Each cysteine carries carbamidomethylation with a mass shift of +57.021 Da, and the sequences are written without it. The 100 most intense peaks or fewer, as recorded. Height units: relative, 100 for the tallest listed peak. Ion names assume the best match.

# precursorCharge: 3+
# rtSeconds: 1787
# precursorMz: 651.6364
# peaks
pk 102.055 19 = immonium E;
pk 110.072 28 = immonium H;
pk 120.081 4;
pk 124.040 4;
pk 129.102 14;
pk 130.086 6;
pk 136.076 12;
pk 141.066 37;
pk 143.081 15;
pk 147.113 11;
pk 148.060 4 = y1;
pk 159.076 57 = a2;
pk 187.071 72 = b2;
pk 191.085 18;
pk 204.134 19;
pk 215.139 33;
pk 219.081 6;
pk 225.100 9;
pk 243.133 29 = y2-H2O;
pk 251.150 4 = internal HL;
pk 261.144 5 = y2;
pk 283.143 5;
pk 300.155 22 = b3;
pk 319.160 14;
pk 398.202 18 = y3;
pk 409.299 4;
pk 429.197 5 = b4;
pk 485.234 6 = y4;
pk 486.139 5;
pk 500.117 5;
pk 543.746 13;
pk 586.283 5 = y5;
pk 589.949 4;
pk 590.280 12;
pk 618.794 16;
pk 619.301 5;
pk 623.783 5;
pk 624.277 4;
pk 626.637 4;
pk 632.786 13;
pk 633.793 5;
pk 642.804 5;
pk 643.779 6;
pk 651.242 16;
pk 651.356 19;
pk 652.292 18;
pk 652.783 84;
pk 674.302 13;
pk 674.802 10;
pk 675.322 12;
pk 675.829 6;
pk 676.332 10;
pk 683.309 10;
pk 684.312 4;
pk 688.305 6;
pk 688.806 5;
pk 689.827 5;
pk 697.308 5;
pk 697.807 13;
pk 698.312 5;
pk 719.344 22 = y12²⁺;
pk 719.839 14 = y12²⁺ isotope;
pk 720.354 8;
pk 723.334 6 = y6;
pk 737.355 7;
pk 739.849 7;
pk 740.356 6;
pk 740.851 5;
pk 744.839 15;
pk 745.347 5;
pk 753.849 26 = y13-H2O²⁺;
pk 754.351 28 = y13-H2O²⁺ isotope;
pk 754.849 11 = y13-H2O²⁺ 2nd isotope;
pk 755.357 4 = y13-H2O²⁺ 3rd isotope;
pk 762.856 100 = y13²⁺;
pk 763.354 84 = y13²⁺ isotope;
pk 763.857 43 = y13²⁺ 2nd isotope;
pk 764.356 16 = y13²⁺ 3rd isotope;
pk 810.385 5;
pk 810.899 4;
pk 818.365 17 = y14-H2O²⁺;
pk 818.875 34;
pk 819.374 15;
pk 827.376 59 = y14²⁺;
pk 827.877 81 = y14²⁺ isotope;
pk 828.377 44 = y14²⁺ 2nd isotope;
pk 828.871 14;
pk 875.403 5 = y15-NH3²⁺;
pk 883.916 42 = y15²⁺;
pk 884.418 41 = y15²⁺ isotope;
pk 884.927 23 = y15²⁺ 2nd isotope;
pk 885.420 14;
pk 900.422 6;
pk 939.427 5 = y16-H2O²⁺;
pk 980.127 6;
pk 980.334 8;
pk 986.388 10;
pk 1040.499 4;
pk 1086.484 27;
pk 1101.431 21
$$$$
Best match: GELESSDQVREHTSHLE
Confidence in the match: confident, 99%
PTMs: none
Theoretical neutral mass: 1951.8872 Da
Error: +0.1 ppm
Explained intensity: 55%
Bonds covered: 10 of 16
Protein match: Ribosome-binding protein 1 (RRBP1, Q9P2E9)
Location: 1186-1202
Protein's organism: Homo sapiens
Neutral mass: 1951.887 Da

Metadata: Source species: Homo sapiens. Sample conditions: method: Q Exactive, LC-MS/MS. Fragmentation was done with HCD.